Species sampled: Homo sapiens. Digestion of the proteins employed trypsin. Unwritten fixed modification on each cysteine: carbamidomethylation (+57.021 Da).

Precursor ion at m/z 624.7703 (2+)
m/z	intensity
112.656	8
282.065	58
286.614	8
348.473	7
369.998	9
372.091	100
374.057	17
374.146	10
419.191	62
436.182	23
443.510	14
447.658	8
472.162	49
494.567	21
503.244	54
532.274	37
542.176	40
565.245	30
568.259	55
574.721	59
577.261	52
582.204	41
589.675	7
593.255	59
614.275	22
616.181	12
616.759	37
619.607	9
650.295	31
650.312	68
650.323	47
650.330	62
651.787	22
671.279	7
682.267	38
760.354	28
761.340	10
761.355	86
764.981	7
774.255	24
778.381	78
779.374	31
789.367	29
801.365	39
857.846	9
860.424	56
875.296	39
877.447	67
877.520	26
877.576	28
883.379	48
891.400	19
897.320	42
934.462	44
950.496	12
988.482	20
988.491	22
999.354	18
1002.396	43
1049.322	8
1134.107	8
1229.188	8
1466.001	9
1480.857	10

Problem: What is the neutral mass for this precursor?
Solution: A neutral mass of 1247.526 Da follows from (m/z − 1.00728) × 2.

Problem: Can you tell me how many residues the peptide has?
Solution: It contains 9 residues.

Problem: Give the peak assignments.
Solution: {"436.182": "y3", "650.323": "y5", "778.381": "y6", "877.447": "y7", "372.091": "b2", "760.354": "y6-H2O", "761.355": "y6-NH3", "860.424": "y7-NH3", "988.482": "y8-NH3", "582.204": "b4-NH3", "682.267": "b5-H2O"}

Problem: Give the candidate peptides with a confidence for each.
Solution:
  Y[Phospho]QVQTICEK: 0.99

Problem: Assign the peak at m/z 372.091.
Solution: The ion b2 gives the peak at m/z 372.091; it corresponds to the first 2 residues (YQ), charge 1+.